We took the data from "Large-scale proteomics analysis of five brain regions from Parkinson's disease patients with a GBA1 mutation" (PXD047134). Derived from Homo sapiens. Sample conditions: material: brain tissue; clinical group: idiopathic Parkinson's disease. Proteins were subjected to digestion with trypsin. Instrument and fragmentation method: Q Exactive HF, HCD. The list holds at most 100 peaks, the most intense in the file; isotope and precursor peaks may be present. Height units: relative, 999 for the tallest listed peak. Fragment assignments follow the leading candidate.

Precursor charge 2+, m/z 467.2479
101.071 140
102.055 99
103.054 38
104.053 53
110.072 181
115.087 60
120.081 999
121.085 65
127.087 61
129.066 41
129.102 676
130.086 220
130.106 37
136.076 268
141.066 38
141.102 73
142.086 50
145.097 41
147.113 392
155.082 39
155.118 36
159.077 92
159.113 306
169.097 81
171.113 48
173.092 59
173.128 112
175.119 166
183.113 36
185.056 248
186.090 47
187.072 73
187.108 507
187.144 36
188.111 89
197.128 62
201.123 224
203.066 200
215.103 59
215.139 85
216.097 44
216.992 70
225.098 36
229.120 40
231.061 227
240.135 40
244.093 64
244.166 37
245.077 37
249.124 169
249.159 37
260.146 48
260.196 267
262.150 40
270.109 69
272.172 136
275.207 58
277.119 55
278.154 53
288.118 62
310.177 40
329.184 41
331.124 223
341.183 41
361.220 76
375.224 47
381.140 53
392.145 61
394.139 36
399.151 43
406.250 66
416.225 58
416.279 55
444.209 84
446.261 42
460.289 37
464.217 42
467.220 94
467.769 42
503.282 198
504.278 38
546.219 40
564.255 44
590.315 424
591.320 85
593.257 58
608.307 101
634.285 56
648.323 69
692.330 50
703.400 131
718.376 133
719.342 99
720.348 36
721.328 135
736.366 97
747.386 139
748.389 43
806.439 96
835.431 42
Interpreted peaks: 147.113 y1; 260.196 y2; 446.261 y4; 648.323 y6; 747.386 y7; 187.108 b2; 129.102 y1-H2O; 130.086 y1-NH3; 169.097 b2-H2O; 159.113 a2; 102.055 E immonium; 130.106 y1-H2O M+1; 188.111 b2 M+1; 748.389 y7 M+1
Rank 1: SVVSDEGLK (confidence 98%)
Mods: none | Chemical formula: C39H68N10O16 | Monoisotopic mass: 932.4815 Da | Matched intensity: 27% | Cleavages seen: 5 of 8 | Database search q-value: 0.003 | Protein match: Heat shock 70 kDa protein 1-like (HSPA1L, P34931) | Location: 553-561 | Protein's organism: Homo sapiens | Measured neutral mass: 932.481 Da | Residues the ladder does not order: S1-V2, S4-D5, E6-G7
Apparently also in the isolation window: DDLSGADIK (2+), giving 231.061 b2; 375.224 y3; 503.282 y5; 590.315 y6; 703.400 y7